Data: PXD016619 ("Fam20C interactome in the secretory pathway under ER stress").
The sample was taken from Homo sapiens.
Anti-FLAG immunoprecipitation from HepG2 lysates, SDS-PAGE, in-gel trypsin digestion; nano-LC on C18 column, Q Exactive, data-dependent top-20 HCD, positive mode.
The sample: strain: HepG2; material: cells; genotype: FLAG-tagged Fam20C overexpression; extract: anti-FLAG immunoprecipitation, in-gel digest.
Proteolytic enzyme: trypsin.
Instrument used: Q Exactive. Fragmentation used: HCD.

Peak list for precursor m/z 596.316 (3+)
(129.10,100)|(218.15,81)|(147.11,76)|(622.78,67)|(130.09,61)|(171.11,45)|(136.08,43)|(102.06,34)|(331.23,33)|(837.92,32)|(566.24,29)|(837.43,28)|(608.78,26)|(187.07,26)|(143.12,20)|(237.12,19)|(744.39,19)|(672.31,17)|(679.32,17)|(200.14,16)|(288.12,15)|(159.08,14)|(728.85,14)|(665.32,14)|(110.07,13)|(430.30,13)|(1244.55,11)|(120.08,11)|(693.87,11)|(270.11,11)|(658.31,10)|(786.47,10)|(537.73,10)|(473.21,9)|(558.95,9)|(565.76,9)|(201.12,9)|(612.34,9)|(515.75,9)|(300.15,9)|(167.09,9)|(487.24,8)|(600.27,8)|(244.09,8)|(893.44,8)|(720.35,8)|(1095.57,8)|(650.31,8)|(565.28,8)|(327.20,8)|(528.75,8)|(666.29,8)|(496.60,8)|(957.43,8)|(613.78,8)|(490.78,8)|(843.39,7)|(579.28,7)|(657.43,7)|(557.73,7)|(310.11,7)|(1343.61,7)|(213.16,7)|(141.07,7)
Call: LGETYKDH[Carbamidomethyl]ENIVIAK
Reliability: strong
Mods: carbamidomethylation on H8 | Formula: C79H127N21O26 | Calculated monoisotopic mass: 1785.9261 Da | Matched intensity: 77% | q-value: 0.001 | Measured neutral mass: 1785.926 Da
What each peak is: 102.06 = imm(E) | 110.07 = imm(H) | 129.10 = y1-H2O | 130.09 = y1-NH3 | 136.08 = imm(Y) | 143.12 = a2 | 147.11 = y1 | 159.08 = int GE-CO | 171.11 = b2 | 187.07 = int GE | 200.14 = y2-H2O | 201.12 = y2-NH3 | 213.16 = int IV | 218.15 = y2 | 244.09 = int EN | 270.11 = int GET-H2O | 288.12 = int GET | 300.15 = b3 | 310.11 = int DH[Carbamidomethyl] | 327.20 = int NIV | 331.23 = y3 | 430.30 = y4 | 490.78 = y8²⁺ | 496.60 = y12³⁺ | 565.76 = b9²⁺ | 612.34 = y10²⁺ | 613.78 = b10-H2O²⁺ | 622.78 = b10²⁺ | 657.43 = y6 | 679.32 = b11²⁺ | 693.87 = y11²⁺ | 720.35 = b12-NH3²⁺ | 728.85 = b12²⁺ | 744.39 = y12²⁺ | 786.47 = y7 | 837.43 = y14²⁺ | 837.92 = y14²⁺ M+1 | 1095.57 = y9 | 1244.55 = b10